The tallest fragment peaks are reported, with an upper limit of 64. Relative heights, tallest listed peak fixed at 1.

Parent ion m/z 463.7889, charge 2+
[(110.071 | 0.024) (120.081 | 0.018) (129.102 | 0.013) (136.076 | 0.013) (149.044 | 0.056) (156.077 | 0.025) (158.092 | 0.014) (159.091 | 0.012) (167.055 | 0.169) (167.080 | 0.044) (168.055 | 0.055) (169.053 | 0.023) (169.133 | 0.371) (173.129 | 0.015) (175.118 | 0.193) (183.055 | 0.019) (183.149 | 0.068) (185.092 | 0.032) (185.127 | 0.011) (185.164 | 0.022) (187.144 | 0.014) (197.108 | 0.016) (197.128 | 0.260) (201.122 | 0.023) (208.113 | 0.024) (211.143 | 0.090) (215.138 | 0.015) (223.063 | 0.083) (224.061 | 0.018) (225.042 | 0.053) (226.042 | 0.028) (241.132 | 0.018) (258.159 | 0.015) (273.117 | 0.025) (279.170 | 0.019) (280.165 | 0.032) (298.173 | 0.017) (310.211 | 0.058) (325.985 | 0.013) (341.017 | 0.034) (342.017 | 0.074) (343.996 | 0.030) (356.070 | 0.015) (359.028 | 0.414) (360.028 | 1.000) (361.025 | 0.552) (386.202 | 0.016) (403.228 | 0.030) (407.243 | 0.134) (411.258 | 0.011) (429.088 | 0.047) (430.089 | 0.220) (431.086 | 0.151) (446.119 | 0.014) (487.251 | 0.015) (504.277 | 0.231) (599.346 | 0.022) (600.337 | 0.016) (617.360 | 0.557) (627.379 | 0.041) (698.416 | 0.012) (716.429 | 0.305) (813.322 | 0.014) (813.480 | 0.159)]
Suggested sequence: IPVITLDR (very high)
Mass error: +3.9 ppm | Share of listed intensity explained: 32% | Backbone bonds with an ion: 6 of 7 | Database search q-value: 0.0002 | Residues the ladder does not order: L6-D7
Peak identities:
158.092: y1-NH3+
175.118: y1+
183.149: a2+
211.143: b2+
273.117: y2-NH3+
310.211: b3+
386.202: y3-NH3+
403.228: y3+
407.243: y7++
411.258: internal PVIT
487.251: y4-NH3+
504.277: y4+
599.346: y5-H2O+
600.337: y5-NH3+
617.360: y5+
698.416: y6-H2O+
716.429: y6+
813.480: y7+

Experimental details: Protease: trypsin. Note that the data were acquired on Q Exactive with HCD fragmentation.